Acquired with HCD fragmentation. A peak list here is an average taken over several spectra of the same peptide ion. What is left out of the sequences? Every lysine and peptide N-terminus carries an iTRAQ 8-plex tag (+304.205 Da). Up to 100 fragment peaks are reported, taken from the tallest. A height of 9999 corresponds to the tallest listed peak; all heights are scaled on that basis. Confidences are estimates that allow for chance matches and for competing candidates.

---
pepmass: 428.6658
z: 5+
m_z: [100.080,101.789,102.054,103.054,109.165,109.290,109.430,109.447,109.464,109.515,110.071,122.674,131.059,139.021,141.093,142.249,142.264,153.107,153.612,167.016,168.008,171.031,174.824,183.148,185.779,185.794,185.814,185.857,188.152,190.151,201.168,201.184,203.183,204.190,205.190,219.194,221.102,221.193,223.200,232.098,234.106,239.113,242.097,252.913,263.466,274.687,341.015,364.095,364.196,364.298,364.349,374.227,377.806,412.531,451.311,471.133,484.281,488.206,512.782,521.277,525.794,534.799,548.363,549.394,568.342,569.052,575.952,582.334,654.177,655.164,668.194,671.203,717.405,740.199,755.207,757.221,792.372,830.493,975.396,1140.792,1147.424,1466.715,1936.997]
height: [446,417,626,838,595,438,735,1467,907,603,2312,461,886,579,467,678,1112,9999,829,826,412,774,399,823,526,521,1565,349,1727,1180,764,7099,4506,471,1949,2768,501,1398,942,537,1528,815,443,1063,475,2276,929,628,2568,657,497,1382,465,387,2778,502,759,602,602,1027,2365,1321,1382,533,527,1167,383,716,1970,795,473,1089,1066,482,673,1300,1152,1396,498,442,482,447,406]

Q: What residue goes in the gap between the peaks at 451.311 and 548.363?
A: A difference of 97.052 is observed; it matches proline (P), residue mass 97.053.

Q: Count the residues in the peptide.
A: 14 amino acid residues.

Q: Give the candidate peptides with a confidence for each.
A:
* SEPVIHTLLPLSPK | secure

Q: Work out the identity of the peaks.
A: 451.311 -> y1 | 548.363 -> y2 | 274.687 -> y2(2+) | 521.277 -> b2 | 717.405 -> b4 | 830.493 -> b5 | 484.281 -> b6(2+) | 534.799 -> b7(2+) | 525.794 -> b7-H2O(2+) | 582.334 -> b8-H2O(2+) | 102.054 -> imm. E | 110.071 -> imm. H

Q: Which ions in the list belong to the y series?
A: y1 and y2.

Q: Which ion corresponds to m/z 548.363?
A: At m/z 548.363: y2, corresponding to the last 2 residues (PK), charge 1+.

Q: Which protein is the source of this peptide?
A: ATP synthase gamma chain 1, chloroplastic (ATPC1, Q01908), residues 232 to 245.